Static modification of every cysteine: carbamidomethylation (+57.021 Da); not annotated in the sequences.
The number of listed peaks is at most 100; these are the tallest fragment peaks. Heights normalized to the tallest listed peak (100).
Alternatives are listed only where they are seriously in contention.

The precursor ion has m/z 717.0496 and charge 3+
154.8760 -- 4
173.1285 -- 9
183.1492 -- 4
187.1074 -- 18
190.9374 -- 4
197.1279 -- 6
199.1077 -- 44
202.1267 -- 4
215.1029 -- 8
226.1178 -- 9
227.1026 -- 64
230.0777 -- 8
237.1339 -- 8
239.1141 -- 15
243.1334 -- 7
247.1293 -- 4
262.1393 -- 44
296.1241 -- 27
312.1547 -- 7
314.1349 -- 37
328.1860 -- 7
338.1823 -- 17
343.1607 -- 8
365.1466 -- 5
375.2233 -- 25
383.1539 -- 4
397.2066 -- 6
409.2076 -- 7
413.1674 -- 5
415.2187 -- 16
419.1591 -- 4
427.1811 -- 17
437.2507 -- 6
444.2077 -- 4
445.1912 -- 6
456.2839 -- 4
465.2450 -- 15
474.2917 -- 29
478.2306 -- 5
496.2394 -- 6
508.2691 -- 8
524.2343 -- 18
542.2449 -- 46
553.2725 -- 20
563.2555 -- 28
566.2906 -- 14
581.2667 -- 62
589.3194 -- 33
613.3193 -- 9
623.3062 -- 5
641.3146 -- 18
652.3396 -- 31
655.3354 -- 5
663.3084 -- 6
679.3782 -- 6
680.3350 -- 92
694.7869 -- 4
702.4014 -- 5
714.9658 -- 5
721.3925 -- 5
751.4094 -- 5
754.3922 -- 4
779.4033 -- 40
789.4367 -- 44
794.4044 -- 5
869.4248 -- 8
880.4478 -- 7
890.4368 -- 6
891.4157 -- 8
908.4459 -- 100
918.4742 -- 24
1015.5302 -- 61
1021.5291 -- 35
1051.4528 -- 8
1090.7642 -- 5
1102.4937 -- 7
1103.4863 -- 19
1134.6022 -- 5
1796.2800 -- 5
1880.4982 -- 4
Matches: {"NDITHVVELLPESIDVLDK": "confident, 99%"}
Calculated mass: 2148.1314 Da; Intensity explained: 82%; Backbone bonds with an ion: 16 of 18; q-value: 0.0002; Termini: one end was not made by the enzyme
Labelled peaks:
187.1074  internal DV-CO
199.1077  internal PE-CO
215.1029  internal DV
227.1026  internal PE
230.0777  b2
237.1339  internal HV
239.1141  internal TH
243.1334  internal EL
262.1393  y2
296.1241  internal PES-H2O
314.1349  internal PES
328.1860  internal VVE
338.1823  internal THV
343.1607  b3
375.2233  y3
415.2187  internal SIDV
427.1811  b4-NH3
437.2507  internal THVV
444.2077  b4
445.1912  internal ESID
456.2839  y4-H2O
465.2450  internal HVVE
474.2917  y4
508.2691  y9++
542.2449  internal PESID
553.2725  a5
563.2555  b5-H2O
581.2667  b5
589.3194  y5
641.3146  internal PESIDV
652.3396  a6
663.3084  b6-NH3
680.3350  b6
702.4014  y6
751.4094  a7
779.4033  b7
789.4367  y7
880.4478  a8
890.4368  b8-H2O
891.4157  b8-NH3
908.4459  b8
918.4742  y8
1015.5302  y9
1021.5291  b9

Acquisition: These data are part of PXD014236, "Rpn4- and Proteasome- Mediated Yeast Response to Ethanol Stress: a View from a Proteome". Sample source (organism): Saccharomyces cerevisiae. Cells lysed by sonication in ProteaseMAX, reduced, alkylated, trypsin digested, desalted on Oasis HLB. Nano LC C18 (120 min gradient) on Q Exactive HF, DDA top 15. Sample details: medium: YPD. The digesting enzyme was trypsin. Instrument of acquisition: Q Exactive HF.